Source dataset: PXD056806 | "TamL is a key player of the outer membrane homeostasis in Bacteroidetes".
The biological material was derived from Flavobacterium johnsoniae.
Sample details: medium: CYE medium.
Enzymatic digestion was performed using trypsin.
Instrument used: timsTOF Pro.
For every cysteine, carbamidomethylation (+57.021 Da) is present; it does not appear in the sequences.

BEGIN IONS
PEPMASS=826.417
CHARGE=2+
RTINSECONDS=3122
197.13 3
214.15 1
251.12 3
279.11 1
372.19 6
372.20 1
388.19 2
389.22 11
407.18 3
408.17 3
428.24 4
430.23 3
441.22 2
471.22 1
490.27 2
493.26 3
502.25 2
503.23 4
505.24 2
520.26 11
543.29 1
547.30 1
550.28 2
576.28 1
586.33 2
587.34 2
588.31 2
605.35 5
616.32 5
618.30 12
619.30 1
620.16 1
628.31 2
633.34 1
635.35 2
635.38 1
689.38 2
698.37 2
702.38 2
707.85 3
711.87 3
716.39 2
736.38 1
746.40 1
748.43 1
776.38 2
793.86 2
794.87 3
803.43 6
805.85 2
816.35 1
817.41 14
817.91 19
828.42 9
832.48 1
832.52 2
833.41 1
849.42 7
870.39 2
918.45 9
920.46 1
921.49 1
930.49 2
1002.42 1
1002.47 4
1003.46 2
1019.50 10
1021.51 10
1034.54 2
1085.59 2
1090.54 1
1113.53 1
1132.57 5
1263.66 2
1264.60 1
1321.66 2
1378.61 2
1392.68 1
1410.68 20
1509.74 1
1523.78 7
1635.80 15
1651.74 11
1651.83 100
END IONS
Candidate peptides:
1. QIFMITDGKPSCVR (99%)
Modified residues: only the fixed ones
Explained intensity: 64%
Bond coverage: 9 of 13
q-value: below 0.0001
Neutral mass: 1650.819 Da
Annotated peaks: a2 at 214.15, b3-NH3 at 372.19, b3 at 389.22, b4-H2O at 502.25, b4-NH3 at 503.23, b4 at 520.26, a5 at 605.35, b5-NH3 at 616.32, y5 at 618.30, b5 at 633.34, b6-H2O at 716.39, y6 at 746.40, y7 at 803.43, precursor-H2O(2+) at 817.41, precursor-NH3(2+) at 817.91, b7 at 849.42, y8 at 918.45, y9-NH3 at 1002.47, y9 at 1019.50, b9 at 1034.54, y10 at 1132.57, y12-H2O at 1392.68, y12 at 1410.68, y13 at 1523.78, precursor at 1651.83